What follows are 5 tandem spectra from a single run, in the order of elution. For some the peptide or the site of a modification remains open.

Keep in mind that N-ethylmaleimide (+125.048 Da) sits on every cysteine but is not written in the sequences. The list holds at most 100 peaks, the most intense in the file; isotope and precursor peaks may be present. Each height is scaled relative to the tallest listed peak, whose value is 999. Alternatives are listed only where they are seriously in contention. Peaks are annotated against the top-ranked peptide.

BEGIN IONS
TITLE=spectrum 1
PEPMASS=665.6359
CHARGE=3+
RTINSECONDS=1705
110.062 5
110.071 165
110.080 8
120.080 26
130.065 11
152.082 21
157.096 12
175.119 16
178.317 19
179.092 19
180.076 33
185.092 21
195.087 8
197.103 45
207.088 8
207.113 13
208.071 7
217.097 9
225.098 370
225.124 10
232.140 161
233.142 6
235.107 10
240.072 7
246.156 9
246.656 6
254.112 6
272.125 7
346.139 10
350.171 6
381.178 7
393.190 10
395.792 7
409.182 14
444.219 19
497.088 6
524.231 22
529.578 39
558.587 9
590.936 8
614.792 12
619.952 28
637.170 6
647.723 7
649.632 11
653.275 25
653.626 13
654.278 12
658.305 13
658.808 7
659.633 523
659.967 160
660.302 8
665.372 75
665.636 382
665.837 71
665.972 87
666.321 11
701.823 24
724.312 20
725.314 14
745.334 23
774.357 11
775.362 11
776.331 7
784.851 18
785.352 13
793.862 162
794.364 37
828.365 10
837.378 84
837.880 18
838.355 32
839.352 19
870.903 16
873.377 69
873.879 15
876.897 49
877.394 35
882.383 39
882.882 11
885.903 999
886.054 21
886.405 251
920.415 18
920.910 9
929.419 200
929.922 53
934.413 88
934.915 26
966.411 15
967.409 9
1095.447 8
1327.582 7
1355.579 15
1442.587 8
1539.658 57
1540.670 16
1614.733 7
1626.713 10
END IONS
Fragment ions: 175.119 y1 +R, 232.140 y2 +G, 444.219 y4 +PD, 614.792 y11(2+), 658.305 y12(2+) +S, 701.823 y13(2+) +S, 745.334 y14(2+) +S, 793.862 y15(2+) +P, 837.378 y16(2+) +S, 558.587 y16(3+), 885.903 y17(2+) +P, 590.936 y17(3+), 929.419 y18(2+) +S, 619.952 y18(3+), 225.098 b2 +HS, 409.182 b4 +PS, 882.383 b17(2+), 784.851 y15-18(2+), 828.365 y16-18(2+), 876.897 y17-18(2+), 920.415 y18-18(2+), 207.088 b2-18, 873.377 b17-18(2+), 197.103 a2, 659.633 precursor-18(3+), 665.636 precursor(3+), 157.096 internal-SP-28, 185.092 internal-SP, 254.112 internal-SPS-18, 272.125 internal-SPS, 110.071 imm(H), 120.080 imm(F), 233.142 y2 iso1, 658.808 y12(2+) iso1, 659.967 precursor-18(3+) iso1, 660.302 precursor-18(3+) iso2, 665.972 precursor(3+) iso1, 785.352 y15-18(2+) iso1, 794.364 y15(2+) iso1, 837.880 y16(2+) iso1, 873.879 b17-18(2+) iso1, 877.394 y17-18(2+) iso1, 882.882 b17(2+) iso1, 886.405 y17(2+) iso1, 920.910 y18-18(2+) iso1, 929.922 y18(2+) iso1
Possible identities:
- HSPSPSSSSSGYSFRPDGR (very strong, 99%)
Error: -1.0 ppm | From protein: BY PROTMAP: gi|647400449|emb|CDR45917.1| RHTO0S11e06326g1_1 [Rhodosporidium toruloides] (FGENESH: predicted gene_16.87, A0A0K3CRS2) | Location: 151-169
Probable second peptide in the scan: FSEQNAEM[Oxidation]MAR [z=2] - 235.107 b2, 246.156 y2, 524.231 y4, 653.275 y5, 724.312 y6, 838.355 y7, 966.411 y8, 1095.447 y9

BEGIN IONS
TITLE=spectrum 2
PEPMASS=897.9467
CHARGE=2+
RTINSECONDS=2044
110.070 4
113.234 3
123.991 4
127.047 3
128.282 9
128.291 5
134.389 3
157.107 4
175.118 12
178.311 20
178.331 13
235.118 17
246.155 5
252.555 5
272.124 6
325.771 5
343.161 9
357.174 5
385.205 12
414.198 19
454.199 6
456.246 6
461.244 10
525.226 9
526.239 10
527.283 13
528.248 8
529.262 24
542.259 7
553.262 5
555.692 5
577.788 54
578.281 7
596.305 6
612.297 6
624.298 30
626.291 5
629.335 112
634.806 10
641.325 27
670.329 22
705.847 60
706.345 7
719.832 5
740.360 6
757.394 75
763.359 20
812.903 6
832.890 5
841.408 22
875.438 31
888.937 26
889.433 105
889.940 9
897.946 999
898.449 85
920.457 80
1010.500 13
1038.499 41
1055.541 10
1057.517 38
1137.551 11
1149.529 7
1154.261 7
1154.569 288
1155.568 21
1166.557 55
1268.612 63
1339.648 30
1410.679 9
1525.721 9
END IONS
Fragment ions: 175.118 y1 +R, 246.155 y2 +A, 461.244 y4 +SQ, 629.335 y6 +PA, 757.394 y7 +Q, 920.457 y8 +Y, 1057.517 y9 +H, 529.262 y9(2+), 1154.569 y10 +P, 577.788 y10(2+), 1268.612 y11 +N, 634.806 y11(2+), 1339.648 y12 +A, 670.329 y12(2+), 1410.679 y13 +A, 705.847 y13(2+), 1525.721 y14 +D, 763.359 y14(2+), 841.408 y16(2+) +GV, 385.205 b4, 456.246 b5 +A, 527.283 b6 +A, 641.325 b7 +N, 875.438 b9 +PH, 1038.499 b10 +Y, 1166.557 b11 +Q, 157.107 y1-18, 740.360 y7-17, 1137.551 y10-17, 626.291 y11-17(2+), 832.890 y16-17(2+), 624.298 b7-17, 1149.529 b11-17, 1010.500 a10, 888.937 precursor-18(2+), 889.433 precursor-17(2+), 897.946 precursor(2+), 235.118 internal-PH, 272.124 internal-GVD, 343.161 internal-GVDA, 357.174 internal-VDAA, 526.239 internal-PHYQ, 110.070 imm(H), 706.345 y13(2+) iso1, 889.940 precursor-17(2+) iso1, 898.449 precursor(2+) iso1, 1155.568 y10 iso1
Possible identities:
- IGVDAANPHYQPASQAR (very strong, 99%)
Error: -1.1 ppm | From protein: Uncharacterized protein (FGENESH: predicted gene_11.204, A0A0K3CMB8) | Location: 97-113

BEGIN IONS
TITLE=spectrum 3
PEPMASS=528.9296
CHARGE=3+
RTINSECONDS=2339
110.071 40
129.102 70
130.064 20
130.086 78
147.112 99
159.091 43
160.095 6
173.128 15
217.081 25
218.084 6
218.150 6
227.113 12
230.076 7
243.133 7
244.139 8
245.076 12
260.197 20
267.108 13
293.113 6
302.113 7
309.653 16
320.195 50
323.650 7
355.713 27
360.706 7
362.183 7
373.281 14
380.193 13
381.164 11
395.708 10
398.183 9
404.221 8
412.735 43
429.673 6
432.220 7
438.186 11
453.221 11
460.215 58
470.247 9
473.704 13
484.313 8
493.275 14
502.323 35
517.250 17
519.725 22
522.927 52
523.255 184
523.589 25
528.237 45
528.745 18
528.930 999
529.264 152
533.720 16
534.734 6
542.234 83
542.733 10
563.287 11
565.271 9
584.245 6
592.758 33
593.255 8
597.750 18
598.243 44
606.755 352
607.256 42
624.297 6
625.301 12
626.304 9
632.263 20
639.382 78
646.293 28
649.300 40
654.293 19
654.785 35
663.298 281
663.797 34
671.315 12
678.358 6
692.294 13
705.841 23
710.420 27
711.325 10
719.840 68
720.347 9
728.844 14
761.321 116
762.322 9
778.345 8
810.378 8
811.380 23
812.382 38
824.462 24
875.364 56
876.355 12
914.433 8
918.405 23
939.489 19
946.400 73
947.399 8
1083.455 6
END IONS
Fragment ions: 147.112 y1 +K, 260.197 y2 +I, 373.281 y3 +L, 502.323 y4 +E, 639.382 y5 +H, 320.195 y5(2+), 710.420 y6 +A, 355.713 y6(2+), 824.462 y7 +N, 412.735 y7(2+), 939.489 y8 +D, 470.247 y8(2+), 563.287 y9(2+) +W, 244.139 b2 +SR, 460.215 b4 +SE, 646.293 b5 +W, 323.650 b5(2+), 761.321 b6 +D, 381.164 b6(2+), 875.364 b7 +N, 438.186 b7(2+), 946.400 b8 +A, 473.704 b8(2+), 1083.455 b9 +H, 542.234 b9(2+), 606.755 b10(2+) +E, 663.298 b11(2+) +L, 719.840 b12(2+) +I, 129.102 y1-18, 130.086 y1-17, 484.313 y4-18, 404.221 y7-17(2+), 227.113 b2-17, 429.673 b7-17(2+), 533.720 b9-17(2+), 597.750 b10-18(2+), 598.243 b10-17(2+), 654.293 b11-18(2+), 654.785 b11-17(2+), 711.325 b12-17(2+), 432.220 a4, 918.405 a8, 522.927 precursor-18(3+), 523.255 precursor-17(3+), 528.930 precursor(3+), 217.081 internal-SE, 230.076 internal-DN, 243.133 internal-EL, 267.108 internal-HE, 302.113 internal-WD, 362.183 internal-HEL-18, 380.193 internal-HEL, 493.275 internal-HELI, 110.071 imm(H), 159.091 imm(W), 160.095 imm(W) iso1, 218.084 internal-SE iso1, 523.589 precursor-17(3+) iso1, 529.264 precursor(3+) iso1, 542.733 b9(2+) iso1, 607.256 b10(2+) iso1, 663.797 b11(2+) iso1, 720.347 b12(2+) iso1, 762.322 b6 iso1, 947.399 b8 iso1
Possible identities:
- SRSEWDNAHELIK (very strong, 99%)
Error: -1.4 ppm | From protein: BY PROTMAP: gi|472580707|gb|EMS18485.1| Pol II transcription elongation factor [Rhodosporidium toruloides NP11] gi|647402933|emb|CDR49121.1| RHTO0S23e01068g1_1 [Rhodosporidium toruloides] (FGENESH: predicted gene_1.53, A0A0K3C6C1) | Location: 705-717

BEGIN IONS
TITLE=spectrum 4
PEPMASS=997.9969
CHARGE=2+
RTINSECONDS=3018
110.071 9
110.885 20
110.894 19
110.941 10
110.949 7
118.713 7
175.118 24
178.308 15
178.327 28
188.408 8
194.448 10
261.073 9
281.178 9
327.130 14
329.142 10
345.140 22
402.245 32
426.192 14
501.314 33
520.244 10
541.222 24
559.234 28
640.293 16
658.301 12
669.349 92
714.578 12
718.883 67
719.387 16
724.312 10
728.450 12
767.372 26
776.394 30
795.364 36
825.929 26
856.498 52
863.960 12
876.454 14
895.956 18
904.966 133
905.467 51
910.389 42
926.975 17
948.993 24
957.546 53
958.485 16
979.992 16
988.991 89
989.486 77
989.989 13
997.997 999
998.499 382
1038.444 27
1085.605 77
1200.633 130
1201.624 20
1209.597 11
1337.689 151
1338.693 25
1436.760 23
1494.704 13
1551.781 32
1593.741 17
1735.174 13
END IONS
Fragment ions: 175.118 y1 +R, 402.245 y3 +NL, 501.314 y4 +V, 856.498 y8, 957.546 y9 +T, 1085.605 y10 +Q, 1200.633 y11 +D, 1337.689 y12 +H, 669.349 y12(2+), 1436.760 y13 +V, 718.883 y13(2+), 1551.781 y14 +D, 776.394 y14(2+), 825.929 y15(2+) +V, 876.454 y16(2+) +T, 904.966 y17(2+) +G, 345.140 b4, 559.234 b6 +VD, 658.301 b7 +V, 795.364 b8 +H, 910.389 b9 +D, 1038.444 b10 +Q, 1593.741 b16, 895.956 y17-18(2+), 327.130 b4-18, 541.222 b6-18, 640.293 b7-18, 767.372 a8, 988.991 precursor-18(2+), 997.997 precursor(2+), 110.071 imm(H), 719.387 y13(2+) iso1, 905.467 y17(2+) iso1, 989.486 precursor-18(2+) iso1, 989.989 precursor-18(2+) iso2, 998.499 precursor(2+) iso1, 1338.693 y12 iso1
Possible identities:
- ADGTVDVHDQTGANIVNLR (weak, 50%)
- ADGTVDVHDQTGANLVNLR (weak, 50%)
The sequence fits with Ile and with Leu.

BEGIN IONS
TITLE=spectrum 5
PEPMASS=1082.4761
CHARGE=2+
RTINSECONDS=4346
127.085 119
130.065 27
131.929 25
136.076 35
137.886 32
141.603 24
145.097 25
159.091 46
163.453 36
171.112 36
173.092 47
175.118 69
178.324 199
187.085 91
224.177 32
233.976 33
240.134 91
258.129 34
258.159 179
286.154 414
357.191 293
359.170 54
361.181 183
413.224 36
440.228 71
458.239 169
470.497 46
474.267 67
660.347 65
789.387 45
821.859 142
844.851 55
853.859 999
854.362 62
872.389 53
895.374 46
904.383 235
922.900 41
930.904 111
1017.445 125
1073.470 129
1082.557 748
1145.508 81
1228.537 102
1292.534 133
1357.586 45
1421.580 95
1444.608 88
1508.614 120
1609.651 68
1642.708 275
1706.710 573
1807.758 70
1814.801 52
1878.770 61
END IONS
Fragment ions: 175.118 y1 +R, 361.181 y3 +GE, 474.267 y4 +L, 660.347 y5 +W, 789.387 y6 +E, 1017.445 y7 +C, 1145.508 y8 +Q, 1292.534 y9 +M[Oxidation], 1421.580 y10 +E, 1508.614 y11 +S, 1609.651 y12 +T, 1706.710 y13 +P, 853.859 y13(2+), 1807.758 y14 +T, 904.383 y14(2+), 286.154 b2 +VW, 357.191 b3 +A, 458.239 b4 +T, 1228.537 y9-64, 1357.586 y10-64, 1444.608 y11-64, 1642.708 y13-64, 821.859 y13-64(2+), 844.851 y13-18(2+), 872.389 y14-64(2+), 895.374 y14-18(2+), 1814.801 y15-64, 930.904 y15-18(2+), 440.228 b4-18, 258.159 a2, 1073.470 precursor-18(2+), 145.097 internal-AT-28, 171.112 internal-LG, 173.092 internal-AT, 359.170 internal-WAT, 159.091 imm(W), 854.362 y13(2+) iso1
Possible identities:
- VWATPTSEM[Oxidation]QCEWLGER (very strong, 99%)
Error: -1.1 ppm

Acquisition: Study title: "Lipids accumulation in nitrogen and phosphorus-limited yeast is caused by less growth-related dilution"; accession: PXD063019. The study covers Yarrowia lipolytica and Rhodotorula toruloides. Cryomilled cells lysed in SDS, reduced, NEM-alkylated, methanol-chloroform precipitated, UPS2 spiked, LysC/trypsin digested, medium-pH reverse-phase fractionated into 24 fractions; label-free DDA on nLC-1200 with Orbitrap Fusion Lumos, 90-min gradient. The sample: strain: IFO0880; material: cells; method: label-free data-dependent acquisition, Orbitrap Fusion Lumos. Proteolysis was carried out with trypsin. Fragmentation: HCD.